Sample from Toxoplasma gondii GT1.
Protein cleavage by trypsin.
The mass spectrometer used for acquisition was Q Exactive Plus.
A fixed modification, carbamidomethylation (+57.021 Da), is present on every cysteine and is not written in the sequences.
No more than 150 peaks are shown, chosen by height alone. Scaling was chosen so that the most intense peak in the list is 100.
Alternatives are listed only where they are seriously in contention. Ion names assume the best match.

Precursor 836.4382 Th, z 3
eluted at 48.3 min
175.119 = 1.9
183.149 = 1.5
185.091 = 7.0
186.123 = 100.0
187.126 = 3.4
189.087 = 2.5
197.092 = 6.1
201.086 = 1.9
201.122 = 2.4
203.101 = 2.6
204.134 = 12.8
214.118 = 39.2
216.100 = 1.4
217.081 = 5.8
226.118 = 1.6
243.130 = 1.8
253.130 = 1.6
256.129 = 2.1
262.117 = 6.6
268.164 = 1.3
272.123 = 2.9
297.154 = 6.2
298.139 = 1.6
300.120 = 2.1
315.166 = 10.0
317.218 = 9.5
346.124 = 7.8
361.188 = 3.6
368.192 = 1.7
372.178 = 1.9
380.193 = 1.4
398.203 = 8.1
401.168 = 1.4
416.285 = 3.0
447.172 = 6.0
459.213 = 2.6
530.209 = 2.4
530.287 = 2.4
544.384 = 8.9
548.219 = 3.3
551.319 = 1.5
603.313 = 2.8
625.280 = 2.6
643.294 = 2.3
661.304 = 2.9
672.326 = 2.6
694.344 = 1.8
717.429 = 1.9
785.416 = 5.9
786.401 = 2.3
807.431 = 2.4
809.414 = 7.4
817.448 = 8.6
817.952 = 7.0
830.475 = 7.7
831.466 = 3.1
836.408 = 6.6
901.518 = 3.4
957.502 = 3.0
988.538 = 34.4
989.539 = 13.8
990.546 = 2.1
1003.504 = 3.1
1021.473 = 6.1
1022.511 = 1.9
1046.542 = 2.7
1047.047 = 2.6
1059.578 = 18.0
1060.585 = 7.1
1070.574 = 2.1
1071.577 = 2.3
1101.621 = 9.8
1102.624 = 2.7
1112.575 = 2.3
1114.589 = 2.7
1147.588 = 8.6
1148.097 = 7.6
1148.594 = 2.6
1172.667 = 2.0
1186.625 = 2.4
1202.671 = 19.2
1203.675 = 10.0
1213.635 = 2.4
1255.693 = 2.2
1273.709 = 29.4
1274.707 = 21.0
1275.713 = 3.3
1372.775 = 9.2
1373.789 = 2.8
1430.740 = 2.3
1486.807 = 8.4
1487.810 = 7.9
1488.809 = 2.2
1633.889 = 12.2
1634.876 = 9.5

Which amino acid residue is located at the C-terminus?
That is lysine (K).

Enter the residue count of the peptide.
Residue count: 24.

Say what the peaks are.
204.13: y2 +GK, 317.22: y3 +I, 416.29: y4 +V, 544.38: y5 +K, 830.48: y8 +NGD, 901.52: y9 +A, 988.54: y10 +S, 1101.62: y11 +I, 551.32: y11++, 1202.67: y12 +T, 1273.71: y13 +A, 1372.78: y14 +V, 1486.81: y15 +N, 1633.89: y16 +F, 817.45: y16++, 1046.54: y20++, 1147.59: y22++ +TT, 214.12: b2 +NV, 315.17: b3 +T, 1021.47: b9, 1255.69: y13-H2O, 197.09: b2-NH3, 297.15: b3-H2O, 298.14: b3-NH3, 398.20: b4-H2O, 186.12: a2, 185.09: int TT-H2O, 189.09: int TS, 201.12: int VT, 203.10: int TT, 217.08: int SE, 262.12: int FN, 346.12: int SEE, 361.19: int FNV, 372.18: int EEI, 447.17: int TSEE, 187.13: a2 iso1, 817.95: y16++ iso1, 989.54: y10 iso1, 990.55: y10 iso2, 1047.05: y20++ iso1, 1102.62: y11 iso1, 1148.10: y22++ iso1, 1148.59: y22++ iso2, 1203.68: y12 iso1, 1274.71: y13 iso1, 1275.71: y13 iso2, 1373.79: y14 iso1, 1487.81: y15 iso1, 1488.81: y15 iso2

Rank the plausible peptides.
{"NVTTSEEIFNVATISANGDKVIGK": "very strong"}

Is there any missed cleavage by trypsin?
1, C-terminal to K20.

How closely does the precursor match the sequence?
theoretical_mz=836.4378; error=+0.5 ppm.

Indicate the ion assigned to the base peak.
m/z: 186.123 | Ion: a2 | Description: the first 2 residues (NV), charge 1+, minus CO